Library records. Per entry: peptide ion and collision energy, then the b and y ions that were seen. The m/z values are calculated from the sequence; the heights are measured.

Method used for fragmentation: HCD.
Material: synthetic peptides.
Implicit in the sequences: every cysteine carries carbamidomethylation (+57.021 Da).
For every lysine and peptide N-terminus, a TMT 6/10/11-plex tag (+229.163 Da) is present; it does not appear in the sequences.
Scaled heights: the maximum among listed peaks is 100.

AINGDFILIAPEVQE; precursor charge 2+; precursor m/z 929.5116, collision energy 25
276.119 [22] y2
375.187 [13] y3
414.291 [2] b2
528.334 [2] b3
601.283 [100] y5
672.320 [66] y6
700.383 [8] b5
785.404 [3] y7
847.451 [11] b6
898.488 [5] y8
960.535 [27] b7
1073.619 [33] b8
1186.703 [57] b9
1257.740 [65] b10
1483.836 [2] b12
1582.904 [2] b13

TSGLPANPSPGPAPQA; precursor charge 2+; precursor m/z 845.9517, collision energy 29
218.114 [7] y2
315.166 [100] y3
331.218 [4] b1
386.203 [2] y4
418.250 [3] b2
475.271 [9] b3
483.256 [13] y5
540.278 [5] y6
588.355 [54] b4
637.330 [90] y7
685.408 [2] b5
724.362 [3] y8
756.445 [15] b6
821.415 [14] y9
870.488 [54] b7
967.541 [4] b8
1054.573 [51] b9
1103.548 [2] y12
1208.647 [6] b11
1360.686 [1] y15
1376.737 [15] b13

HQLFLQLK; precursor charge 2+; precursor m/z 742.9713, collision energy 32
367.229 [12] b1
376.276 [100] y1
489.360 [6] y2
495.288 [10] b2
555.337 [6] b7 2+
608.372 [8] b3
617.418 [7] y3
730.502 [4] y4
755.440 [7] b4
868.524 [5] b5
877.571 [8] y5
990.655 [8] y6
996.583 [6] b6
1118.714 [7] y7

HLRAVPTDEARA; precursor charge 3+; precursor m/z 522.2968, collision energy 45
246.156 [66] y2
317.193 [81] y3
318.711 [95] b3 2+
354.229 [100] b4 2+
380.185 [8] y7 2+
403.764 [38] b5 2+
446.236 [74] y4
452.290 [11] b6 2+
560.327 [60] b8 2+
561.263 [18] y5
636.414 [20] b3
662.310 [52] y6
707.451 [40] b4
759.363 [83] y7
806.520 [11] b5
858.432 [14] y8

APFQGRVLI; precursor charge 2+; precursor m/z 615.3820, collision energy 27
245.186 [9] y2
301.207 [100] b1
443.758 [19] b6 2+
465.282 [6] y8 2+
493.293 [11] b7 2+
545.328 [5] b3
549.835 [37] b8 2+
557.377 [3] y5
673.387 [5] b4
685.436 [2] y6
832.504 [1] y7
886.510 [2] b6
929.557 [37] y8

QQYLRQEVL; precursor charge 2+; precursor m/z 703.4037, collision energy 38
231.170 [13] y2
358.229 [42] b1
459.772 [34] b5 2+
486.287 [36] b2
523.801 [12] b6 2+
588.322 [100] b7 2+
637.856 [40] b8 2+
644.373 [14] y5
649.351 [51] b3
757.457 [9] y6
762.435 [34] b4
920.520 [14] y7
1048.579 [17] y8

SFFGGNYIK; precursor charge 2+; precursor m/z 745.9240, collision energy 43
317.202 [100] b1
376.276 [80] y1
464.271 [46] b2
489.360 [23] y2
611.339 [16] b3
652.423 [10] y3
668.361 [11] b4
725.382 [13] b5
766.466 [4] y4
823.488 [4] y5
839.425 [31] b6
880.509 [9] y6
1002.488 [11] b7
1027.577 [5] y7
1115.572 [3] b8
1174.646 [2] y8

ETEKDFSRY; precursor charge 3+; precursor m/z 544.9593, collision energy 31
182.081 [7] y1
359.213 [5] b1
425.214 [1] y3
460.260 [2] b2
473.784 [6] b4 2+
522.787 [7] y6 2+
531.298 [100] b5 2+
572.283 [38] y4
587.309 [2] y7 2+
589.303 [5] b3
604.832 [18] b6 2+
637.833 [14] y8 2+
648.348 [22] b7 2+
687.310 [2] y5

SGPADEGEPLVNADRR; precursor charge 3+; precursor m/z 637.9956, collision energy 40
166.114 [85] y2 2+
175.119 [69] y1
223.627 [2] y3 2+
259.146 [3] y4 2+
316.167 [4] y5 2+
317.202 [19] b1
331.220 [37] y2
365.701 [6] y6 2+
374.224 [36] b2
422.243 [2] y7 2+
446.247 [2] y3
470.770 [47] y8 2+
471.276 [30] b3
517.284 [2] y4
535.291 [2] y9 2+
542.314 [38] b4
563.802 [9] y10 2+
628.323 [15] y11 2+
631.327 [7] y5
657.341 [100] b5
685.837 [1] y12 2+
730.395 [5] y6
769.882 [2] y14 2+
786.383 [26] b6
798.392 [4] y15 2+
843.405 [43] b7
869.434 [3] b15 2+
940.532 [6] y8
972.447 [50] b8
1069.500 [2] b9
1126.596 [1] y10
1182.584 [3] b10
1581.759 [2] b14

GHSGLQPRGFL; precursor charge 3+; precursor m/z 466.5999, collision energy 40
132.102 [12] y1
212.629 [64] b2 2+
256.145 [40] b3 2+
279.170 [3] y2
284.656 [76] b4 2+
287.192 [40] b1
341.198 [8] b5 2+
405.227 [3] b6 2+
424.251 [64] b2
492.293 [11] y4
511.283 [17] b3
531.804 [5] b8 2+
560.315 [4] b9 2+
568.304 [72] b4
589.346 [100] y5
633.849 [1] b10 2+
681.388 [17] b5
717.404 [28] y6
809.447 [5] b6
830.488 [9] y7
887.510 [10] y8
974.542 [6] y9